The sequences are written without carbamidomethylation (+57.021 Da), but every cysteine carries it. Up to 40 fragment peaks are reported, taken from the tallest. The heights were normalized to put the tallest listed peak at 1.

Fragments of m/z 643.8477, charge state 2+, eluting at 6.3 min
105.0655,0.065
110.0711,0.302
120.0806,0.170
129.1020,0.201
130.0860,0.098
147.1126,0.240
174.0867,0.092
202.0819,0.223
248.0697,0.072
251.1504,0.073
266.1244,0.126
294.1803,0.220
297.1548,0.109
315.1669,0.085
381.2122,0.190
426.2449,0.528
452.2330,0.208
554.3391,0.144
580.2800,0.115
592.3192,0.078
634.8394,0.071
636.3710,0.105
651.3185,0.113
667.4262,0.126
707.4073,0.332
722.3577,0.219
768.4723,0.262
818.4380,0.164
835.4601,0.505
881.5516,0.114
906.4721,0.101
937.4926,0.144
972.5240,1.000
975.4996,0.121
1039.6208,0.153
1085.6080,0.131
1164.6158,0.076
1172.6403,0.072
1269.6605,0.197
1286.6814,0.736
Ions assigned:
m/z 147.1126: y1 +K
m/z 294.1803: y2 +F
m/z 381.2122: y3 +S
m/z 636.3710: y6 +ALA
m/z 707.4073: y7 +A
m/z 835.4601: y8 +Q
m/z 972.5240: y9 +H
m/z 1085.6080: y10 +I
m/z 1172.6403: y11 +S
m/z 202.0819: b2 +NS
m/z 315.1669: b3 +I
m/z 580.2800: b5 +HQ
m/z 651.3185: b6 +A
m/z 722.3577: b7 +A
m/z 906.4721: b9 +LA
m/z 129.1020: y1-H2O
m/z 130.0860: y1-NH3
m/z 818.4380: y8-NH3
m/z 297.1548: b3-H2O
m/z 975.4996: b10-H2O
m/z 174.0867: a2
m/z 634.8394: precursor-H2O++
m/z 1286.6814: precursor
m/z 251.1504: int(IH)
m/z 266.1244: int(HQ)
m/z 110.0711: immonium H
m/z 120.0806: immonium F
Suggested sequence: NSIHQAALASFK - very strong, 99%
Calculated mass: 1285.6779 Da
Precursor error: +2.3 ppm
Intensity explained: 73%
Bonds covered: 10 of 11
Stretches of unproven order: L8-A9

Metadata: Digested with trypsin. The experiment used Orbitrap Fusion Lumos as its mass spectrometer.